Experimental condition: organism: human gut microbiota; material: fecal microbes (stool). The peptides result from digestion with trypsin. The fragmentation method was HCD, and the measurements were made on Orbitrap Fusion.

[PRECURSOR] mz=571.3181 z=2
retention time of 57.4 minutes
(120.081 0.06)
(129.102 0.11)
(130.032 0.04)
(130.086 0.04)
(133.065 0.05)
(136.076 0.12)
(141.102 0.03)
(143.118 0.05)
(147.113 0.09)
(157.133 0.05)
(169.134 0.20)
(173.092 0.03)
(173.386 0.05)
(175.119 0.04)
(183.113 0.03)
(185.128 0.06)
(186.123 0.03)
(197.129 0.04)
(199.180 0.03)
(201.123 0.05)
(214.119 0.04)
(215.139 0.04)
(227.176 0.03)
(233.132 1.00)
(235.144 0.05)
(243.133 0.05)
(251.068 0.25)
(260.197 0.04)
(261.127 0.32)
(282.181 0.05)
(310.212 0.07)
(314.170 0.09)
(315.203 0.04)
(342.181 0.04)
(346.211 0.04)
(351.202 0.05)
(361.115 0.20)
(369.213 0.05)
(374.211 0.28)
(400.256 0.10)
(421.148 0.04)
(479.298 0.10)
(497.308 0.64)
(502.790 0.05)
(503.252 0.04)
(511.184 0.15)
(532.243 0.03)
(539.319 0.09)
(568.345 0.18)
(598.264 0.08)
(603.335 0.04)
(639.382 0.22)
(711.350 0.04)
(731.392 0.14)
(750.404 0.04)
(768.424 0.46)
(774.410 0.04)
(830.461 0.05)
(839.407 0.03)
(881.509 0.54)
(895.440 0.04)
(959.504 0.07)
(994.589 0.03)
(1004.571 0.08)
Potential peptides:
  M(+15.99)IIEAAPPGVK	firm, 99%
Modifications: oxidation on M1
Calculated mass: 1140.6213 Da
Error: +0.3 ppm
Intensity explained: 63%
Bond coverage: 8 of 10
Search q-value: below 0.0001
Ions assigned: 233.132 -> a2 | 497.308 -> y5 | 881.509 -> y9 | 768.424 -> y8 | 261.127 -> b2 | 374.211 -> b3 | 639.382 -> y7 | 568.345 -> y6 | 129.102 -> y1-H2O | 400.256 -> y4 | 539.319 -> precursor-CH4SO^2 | 314.170 -> internal IEA | 147.113 -> y1 | 310.212 -> b3-CH4SO | 351.202 -> internal PPGV | 243.133 -> internal IE | 197.129 -> b2-CH4SO | 503.252 -> b4 | 130.086 -> y1-NH3 | 215.139 -> internal IE-CO | 227.176 -> internal II | 994.589 -> y10 | 199.180 -> internal II-CO